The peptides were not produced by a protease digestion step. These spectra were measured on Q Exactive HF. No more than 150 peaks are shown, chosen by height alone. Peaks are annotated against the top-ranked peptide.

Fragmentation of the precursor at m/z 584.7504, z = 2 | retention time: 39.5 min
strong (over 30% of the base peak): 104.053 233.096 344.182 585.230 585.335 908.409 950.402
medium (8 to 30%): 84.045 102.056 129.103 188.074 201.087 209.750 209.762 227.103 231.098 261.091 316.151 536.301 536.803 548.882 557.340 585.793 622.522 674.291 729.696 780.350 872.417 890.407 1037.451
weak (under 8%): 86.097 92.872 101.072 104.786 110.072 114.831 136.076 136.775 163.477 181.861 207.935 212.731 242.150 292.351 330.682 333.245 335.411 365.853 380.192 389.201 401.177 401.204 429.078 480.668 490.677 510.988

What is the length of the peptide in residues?
Number of residues: 9.

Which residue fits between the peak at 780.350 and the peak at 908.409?
Here the gap is 128.059, a match for glutamine (Q) with its residue mass of 128.059.

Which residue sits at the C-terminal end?
Alanine, written A.

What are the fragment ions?
y6 780.350; y7 908.409; y8 1037.451; b2 261.091; b5 674.291; b7 950.402; y2-H2O 201.087; y7-H2O 890.407; a2 233.096; Imm-E-H2O 84.045; Imm-Q 101.072; Imm-E 102.056; Imm-M 104.053

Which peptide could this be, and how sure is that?
MEQERFEEA
How sure: near certain, 99%

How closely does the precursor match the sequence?
Expected m/z 584.7506; deviation -0.3 ppm.